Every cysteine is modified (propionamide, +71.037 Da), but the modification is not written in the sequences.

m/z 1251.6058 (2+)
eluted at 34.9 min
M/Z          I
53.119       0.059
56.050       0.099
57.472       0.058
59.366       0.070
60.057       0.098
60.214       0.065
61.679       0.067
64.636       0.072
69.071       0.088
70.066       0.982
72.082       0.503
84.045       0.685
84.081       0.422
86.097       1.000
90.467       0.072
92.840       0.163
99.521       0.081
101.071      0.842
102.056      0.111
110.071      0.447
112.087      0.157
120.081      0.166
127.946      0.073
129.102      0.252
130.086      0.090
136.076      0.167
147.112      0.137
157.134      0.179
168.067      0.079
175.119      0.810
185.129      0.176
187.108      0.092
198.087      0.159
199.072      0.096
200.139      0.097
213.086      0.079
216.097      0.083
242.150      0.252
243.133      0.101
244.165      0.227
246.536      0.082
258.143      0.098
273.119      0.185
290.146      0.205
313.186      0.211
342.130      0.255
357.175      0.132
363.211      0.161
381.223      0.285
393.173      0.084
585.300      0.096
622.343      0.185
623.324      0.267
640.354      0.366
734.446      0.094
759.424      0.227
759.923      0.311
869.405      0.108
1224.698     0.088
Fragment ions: 175.119 is y1, 290.146 is y2, 640.354 is y5, 185.129 is b2, 313.186 is b3, 585.300 is b6, 273.119 is y2-NH3, 622.343 is y5-H2O, 623.324 is y5-NH3, 157.134 is a2, 198.087 is internal QS-H2O, 216.097 is internal QS, 242.150 is internal LQ, 70.066 is imm(P), 72.082 is imm(V), 84.045 is imm(E-H2O), 86.097 is imm(L/I), 101.071 is imm(Q), 102.056 is imm(E), 112.087 is imm(R-NH3), 120.081 is imm(F)
Proposed peptide: ALQSGQCAGAALDVFTEEPPRDR 0.90
PTMs: only the fixed ones | Chemical formula: C105H168N32O37S | Error: +0.1 ppm | Matched intensity: 59% | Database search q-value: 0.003 | From protein: D-3-phosphoglycerate dehydrogenase (PHGDH, O43175) | Residues: 248-270 | Organism: Homo sapiens | Observed mass: 2501.197 Da

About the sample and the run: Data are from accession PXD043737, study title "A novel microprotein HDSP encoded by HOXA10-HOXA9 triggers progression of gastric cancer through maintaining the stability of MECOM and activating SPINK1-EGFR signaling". Species: Homo sapiens. Proteins were proteolysed with trypsin. Which instrument and fragmentation? Q Exactive HF and HCD.